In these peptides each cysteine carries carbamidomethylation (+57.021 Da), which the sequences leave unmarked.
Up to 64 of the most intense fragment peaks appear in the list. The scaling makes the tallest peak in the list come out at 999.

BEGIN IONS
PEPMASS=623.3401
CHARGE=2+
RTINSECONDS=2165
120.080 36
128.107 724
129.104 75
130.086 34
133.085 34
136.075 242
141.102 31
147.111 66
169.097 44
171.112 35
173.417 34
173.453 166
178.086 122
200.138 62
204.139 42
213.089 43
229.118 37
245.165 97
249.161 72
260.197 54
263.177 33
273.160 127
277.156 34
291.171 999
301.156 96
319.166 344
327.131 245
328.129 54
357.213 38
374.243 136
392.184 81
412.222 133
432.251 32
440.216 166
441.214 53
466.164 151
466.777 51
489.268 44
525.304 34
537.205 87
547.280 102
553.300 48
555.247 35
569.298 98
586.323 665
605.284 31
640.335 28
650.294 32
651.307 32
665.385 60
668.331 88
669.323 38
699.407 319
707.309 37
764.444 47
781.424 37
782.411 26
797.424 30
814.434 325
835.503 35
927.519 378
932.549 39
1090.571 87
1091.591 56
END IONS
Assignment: (+42.01)-LYLDLPDNIK (probable)
Mods: acetylation on the N-terminus | Elemental formula: C58H92N12O18 | Precursor error: +0.3 ppm | Cleavages seen: 8 of 9 | Protein: Uncharacterized protein (HMPREF0397_1798, D5RF13) | Neutral mass: 1244.666 Da
Marked peaks: 291.171 = a2; 128.107 = a1; 586.323 = y5; 927.519 = y8; 319.166 = b2; 814.434 = y7; 699.407 = y6; 327.131 = int PDN; 136.075 = Y immonium; 440.216 = int LPDN; 374.243 = y3; 547.280 = b4; 569.298 = y5-NH3; 301.156 = b2-H2O; 392.184 = int YLD; 129.104 = y1-H2O; 249.161 = int YL-CO; 147.111 = y1; 260.197 = y2; 489.268 = y4; 213.089 = int PD; 357.213 = y3-NH3; 229.118 = int LD; 130.086 = y1-NH3; 277.156 = int YL; 432.251 = b3

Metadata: The analysed material came from Fusobacterium nucleatum subsp. nucleatum ATCC 23726. Digestion was done with trypsin. Spectra were recorded on Orbitrap Fusion using HCD fragmentation.